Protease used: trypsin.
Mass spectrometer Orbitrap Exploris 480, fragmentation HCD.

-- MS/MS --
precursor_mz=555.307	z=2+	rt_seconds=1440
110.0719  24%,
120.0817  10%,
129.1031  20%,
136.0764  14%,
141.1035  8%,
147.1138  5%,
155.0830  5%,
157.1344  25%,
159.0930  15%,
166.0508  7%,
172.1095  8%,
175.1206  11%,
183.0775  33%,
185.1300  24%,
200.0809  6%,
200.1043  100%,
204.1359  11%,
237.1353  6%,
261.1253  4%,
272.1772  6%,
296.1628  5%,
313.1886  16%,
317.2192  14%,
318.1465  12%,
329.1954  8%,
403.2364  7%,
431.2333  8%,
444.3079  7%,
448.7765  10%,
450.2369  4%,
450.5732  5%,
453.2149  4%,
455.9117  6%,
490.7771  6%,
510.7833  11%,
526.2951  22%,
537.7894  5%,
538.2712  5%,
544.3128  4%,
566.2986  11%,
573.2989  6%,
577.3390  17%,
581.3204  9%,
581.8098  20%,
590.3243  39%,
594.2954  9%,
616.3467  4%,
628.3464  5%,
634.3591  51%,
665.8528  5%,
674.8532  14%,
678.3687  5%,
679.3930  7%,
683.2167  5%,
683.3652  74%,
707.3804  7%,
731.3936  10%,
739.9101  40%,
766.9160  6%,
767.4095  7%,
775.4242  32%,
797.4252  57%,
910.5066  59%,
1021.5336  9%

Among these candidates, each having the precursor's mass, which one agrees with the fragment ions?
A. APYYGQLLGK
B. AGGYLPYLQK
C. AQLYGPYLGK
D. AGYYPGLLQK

C
Looking at matched b and y ions, we get 3 for A, 1 for B, 9 for C and 1 for D.

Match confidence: 99%
Fragment matches: 129.1031 -> y1-H2O; 136.0764 -> Y immonium; 147.1138 -> y1; 172.1095 -> a2; 183.0775 -> b2-NH3; 200.1043 -> b2; 204.1359 -> y2; 296.1628 -> b3-NH3; 313.1886 -> b3; 317.2192 -> y3; 318.1465 -> YGP internal; 431.2333 -> LYGP internal; 577.3390 -> y5; 634.3591 -> y6; 797.4252 -> y7; 910.5066 -> y8; 1021.5336 -> y9-NH3